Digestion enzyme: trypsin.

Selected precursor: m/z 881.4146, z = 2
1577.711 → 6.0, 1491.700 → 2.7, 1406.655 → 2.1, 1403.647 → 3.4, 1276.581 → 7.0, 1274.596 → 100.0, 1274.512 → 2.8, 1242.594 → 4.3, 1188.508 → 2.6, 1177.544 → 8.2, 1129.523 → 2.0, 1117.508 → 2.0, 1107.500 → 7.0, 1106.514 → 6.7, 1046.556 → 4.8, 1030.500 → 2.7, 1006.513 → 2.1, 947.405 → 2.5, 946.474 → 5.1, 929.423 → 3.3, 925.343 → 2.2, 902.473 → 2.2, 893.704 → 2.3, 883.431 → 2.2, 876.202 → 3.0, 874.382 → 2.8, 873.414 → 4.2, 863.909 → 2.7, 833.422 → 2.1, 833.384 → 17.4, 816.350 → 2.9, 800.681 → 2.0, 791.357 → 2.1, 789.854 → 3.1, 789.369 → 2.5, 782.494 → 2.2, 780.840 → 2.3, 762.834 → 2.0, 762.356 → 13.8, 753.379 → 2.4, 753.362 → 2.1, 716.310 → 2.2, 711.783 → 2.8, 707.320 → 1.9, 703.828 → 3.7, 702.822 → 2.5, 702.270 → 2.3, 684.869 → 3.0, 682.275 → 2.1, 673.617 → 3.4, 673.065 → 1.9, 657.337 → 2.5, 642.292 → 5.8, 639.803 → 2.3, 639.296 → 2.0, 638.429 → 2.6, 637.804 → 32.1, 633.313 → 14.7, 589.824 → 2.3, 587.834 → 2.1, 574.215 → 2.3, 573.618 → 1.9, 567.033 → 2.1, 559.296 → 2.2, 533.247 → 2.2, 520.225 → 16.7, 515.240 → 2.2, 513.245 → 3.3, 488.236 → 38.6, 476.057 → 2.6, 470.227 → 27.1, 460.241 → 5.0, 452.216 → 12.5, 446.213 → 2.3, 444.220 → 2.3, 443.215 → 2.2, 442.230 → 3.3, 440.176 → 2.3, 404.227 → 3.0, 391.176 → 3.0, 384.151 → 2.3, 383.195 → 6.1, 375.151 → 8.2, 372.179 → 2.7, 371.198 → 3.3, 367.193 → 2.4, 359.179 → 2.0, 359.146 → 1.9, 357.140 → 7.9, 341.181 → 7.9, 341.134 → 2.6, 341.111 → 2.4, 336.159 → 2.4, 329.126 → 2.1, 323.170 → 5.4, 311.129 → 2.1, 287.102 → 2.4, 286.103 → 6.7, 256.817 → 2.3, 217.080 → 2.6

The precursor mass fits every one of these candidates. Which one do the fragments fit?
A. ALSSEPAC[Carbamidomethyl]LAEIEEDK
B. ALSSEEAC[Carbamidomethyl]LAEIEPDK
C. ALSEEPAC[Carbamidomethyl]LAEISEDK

Answer: A (ALSSEPAC[Carbamidomethyl]LAEIEEDK). The number of matched b and y ions is 18 for A, 6 for B and 3 for C.

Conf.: 0.99
Annotation: {"217.080": "SE internal", "329.126": "PAC[Carbamidomethyl] internal", "341.181": "b(4)-H2O", "372.179": "EIE internal", "391.176": "y(3)", "443.215": "AEIE internal", "460.241": "a(5)", "470.227": "b(5)-H2O", "488.236": "b(5)", "520.225": "y(4)", "633.313": "y(5)", "637.804": "y(11)(2+)", "642.292": "PAC[Carbamidomethyl]LAE internal", "762.356": "y(6)", "780.840": "y(14)-NH3(2+)", "789.369": "y(14)(2+)", "816.350": "b(8)", "833.384": "y(7)", "929.423": "b(9)", "946.474": "y(8)", "1106.514": "y(9)", "1129.523": "b(11)", "1177.544": "y(10)", "1242.594": "b(12)", "1274.596": "y(11)", "1403.647": "y(12)", "1577.711": "y(14)"}